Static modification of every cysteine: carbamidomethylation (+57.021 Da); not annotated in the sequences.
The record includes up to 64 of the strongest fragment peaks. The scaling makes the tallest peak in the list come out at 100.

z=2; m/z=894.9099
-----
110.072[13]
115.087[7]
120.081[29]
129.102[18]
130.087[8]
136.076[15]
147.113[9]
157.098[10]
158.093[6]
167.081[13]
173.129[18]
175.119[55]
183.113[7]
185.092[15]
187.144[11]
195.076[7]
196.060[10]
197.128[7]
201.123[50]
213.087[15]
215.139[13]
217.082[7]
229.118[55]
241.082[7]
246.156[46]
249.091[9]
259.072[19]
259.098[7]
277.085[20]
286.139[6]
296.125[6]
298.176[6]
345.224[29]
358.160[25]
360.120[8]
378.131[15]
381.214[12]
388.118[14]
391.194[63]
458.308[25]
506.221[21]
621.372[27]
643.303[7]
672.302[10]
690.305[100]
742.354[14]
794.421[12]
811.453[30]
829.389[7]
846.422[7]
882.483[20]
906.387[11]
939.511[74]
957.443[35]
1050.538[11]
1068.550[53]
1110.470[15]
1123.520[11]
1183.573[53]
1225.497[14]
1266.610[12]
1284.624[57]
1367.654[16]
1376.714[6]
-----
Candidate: VEEM[+15.9949]TDEGAW[+3.9949]YLVAR
Reliability: 0.90
Alternative assignments: nothing close
Chemical formula: C77H117N19O28S | Monoisotopic mass: 1787.8036 Da | Matched intensity: 55% | Cleavages seen: 13 of 14 | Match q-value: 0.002 | Measured neutral mass: 1787.805 Da | Stretches of unproven order: V1-E2
Fragment assignments:
939.51: y8
1284.62: y11
175.12: y1
229.12: b2
1183.57: y10
1068.55: y9
201.12: a2
246.16: y2
811.45: y6
345.22: y3
621.37: y5
458.31: y4
358.16: b3
277.09: EM[+15.9949] internal
882.48: y7
1367.65: y12-CH4SO
136.08: imm. Y
378.13: EM[+15.9949]T internal
1266.61: y11-H2O
794.42: y6-NH3
1050.54: y9-H2O
249.09: M[+15.9949]T internal
360.12: EM[+15.9949]T-H2O internal
217.08: TD internal
158.09: y1-NH3

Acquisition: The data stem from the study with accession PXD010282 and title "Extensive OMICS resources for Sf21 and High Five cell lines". Species listed for the study: Spodoptera frugiperda and Trichoplusia ni. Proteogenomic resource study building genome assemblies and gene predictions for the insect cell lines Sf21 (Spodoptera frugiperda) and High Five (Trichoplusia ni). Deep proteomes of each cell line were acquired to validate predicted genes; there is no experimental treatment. The sample: strain: Sf21; material: cells; extract: tryptic peptides, high pH reversed-phase prefractionated; method: MaxQuant Andromeda peak list, HCD FTMS. Proteins were proteolysed with trypsin. The peak lists were processed by MaxQuant, which moves fragments of known charge to their 1+ m/z.